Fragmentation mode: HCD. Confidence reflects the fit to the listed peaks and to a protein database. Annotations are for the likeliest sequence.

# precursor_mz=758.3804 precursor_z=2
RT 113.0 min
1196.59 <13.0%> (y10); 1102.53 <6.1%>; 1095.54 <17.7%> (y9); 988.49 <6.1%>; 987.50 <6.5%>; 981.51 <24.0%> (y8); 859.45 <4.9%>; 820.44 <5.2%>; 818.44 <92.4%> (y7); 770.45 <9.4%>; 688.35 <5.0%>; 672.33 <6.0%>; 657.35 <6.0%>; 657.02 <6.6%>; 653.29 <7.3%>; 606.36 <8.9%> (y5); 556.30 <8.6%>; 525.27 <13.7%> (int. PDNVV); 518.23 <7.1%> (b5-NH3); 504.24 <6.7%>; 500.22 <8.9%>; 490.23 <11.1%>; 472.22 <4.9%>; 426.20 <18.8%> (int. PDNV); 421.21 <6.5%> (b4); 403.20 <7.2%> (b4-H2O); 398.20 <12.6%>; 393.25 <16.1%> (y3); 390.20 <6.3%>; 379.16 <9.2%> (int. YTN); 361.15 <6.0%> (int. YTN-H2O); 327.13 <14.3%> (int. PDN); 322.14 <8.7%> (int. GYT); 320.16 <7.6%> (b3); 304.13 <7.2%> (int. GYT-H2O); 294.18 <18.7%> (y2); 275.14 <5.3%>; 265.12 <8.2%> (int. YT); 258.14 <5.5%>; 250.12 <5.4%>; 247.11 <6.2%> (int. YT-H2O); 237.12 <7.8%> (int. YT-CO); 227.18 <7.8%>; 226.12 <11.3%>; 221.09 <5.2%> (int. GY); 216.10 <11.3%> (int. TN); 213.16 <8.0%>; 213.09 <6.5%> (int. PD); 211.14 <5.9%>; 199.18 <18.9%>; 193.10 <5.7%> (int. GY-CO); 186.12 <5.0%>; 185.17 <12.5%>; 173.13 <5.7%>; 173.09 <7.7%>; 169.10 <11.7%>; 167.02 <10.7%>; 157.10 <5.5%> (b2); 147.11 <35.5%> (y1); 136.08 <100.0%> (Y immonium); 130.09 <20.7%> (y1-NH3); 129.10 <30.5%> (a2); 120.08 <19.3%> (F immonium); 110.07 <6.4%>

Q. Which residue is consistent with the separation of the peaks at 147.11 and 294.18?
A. gap=147.07; residue=phenylalanine (F); residue mass=147.07

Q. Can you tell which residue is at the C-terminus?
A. That is lysine (K).

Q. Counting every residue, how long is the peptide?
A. The peptide is 13 residues long.

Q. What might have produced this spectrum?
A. VGYTNYPDNVVFK 99%